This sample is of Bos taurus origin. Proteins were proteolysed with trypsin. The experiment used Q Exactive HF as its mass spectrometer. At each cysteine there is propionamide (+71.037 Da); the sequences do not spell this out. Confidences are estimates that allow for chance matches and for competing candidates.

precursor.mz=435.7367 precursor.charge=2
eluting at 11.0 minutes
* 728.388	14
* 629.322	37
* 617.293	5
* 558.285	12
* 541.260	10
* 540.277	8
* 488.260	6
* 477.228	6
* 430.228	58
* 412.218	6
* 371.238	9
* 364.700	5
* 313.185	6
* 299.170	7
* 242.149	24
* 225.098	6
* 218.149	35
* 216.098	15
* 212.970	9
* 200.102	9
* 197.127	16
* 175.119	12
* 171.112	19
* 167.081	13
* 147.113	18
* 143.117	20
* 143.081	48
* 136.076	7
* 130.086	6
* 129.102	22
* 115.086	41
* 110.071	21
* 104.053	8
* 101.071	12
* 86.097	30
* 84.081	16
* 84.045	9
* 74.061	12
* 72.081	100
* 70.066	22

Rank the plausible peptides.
{"AAVAQPDAK": 0.99}

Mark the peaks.
P immonium = 70.066, V immonium = 72.081, Q-NH3 immonium = 84.045, K-NH3 immonium = 84.081, Q immonium = 101.071, a2 = 115.086, y1-H2O = 129.102, y1-NH3 = 130.086, b2 = 143.081, int(AV-CO) = 143.117, y1 = 147.113, int(AV) = 171.112, int(AQ) = 200.102, y2 = 218.149, b3 = 242.149, int(VAQ) = 299.170, b4 = 313.185, y7++ = 364.700, y4-H2O = 412.218, y4 = 430.228, y5-H2O = 540.277, y5-NH3 = 541.260, y5 = 558.285, y6 = 629.322, y7 = 728.388

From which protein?
Staphylococcal nuclease domain-containing protein 1 (SND1, Q863B3), residues 63 to 71.

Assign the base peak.
The ion at m/z 72.081 is V immonium, corresponding to the immonium ion of valine.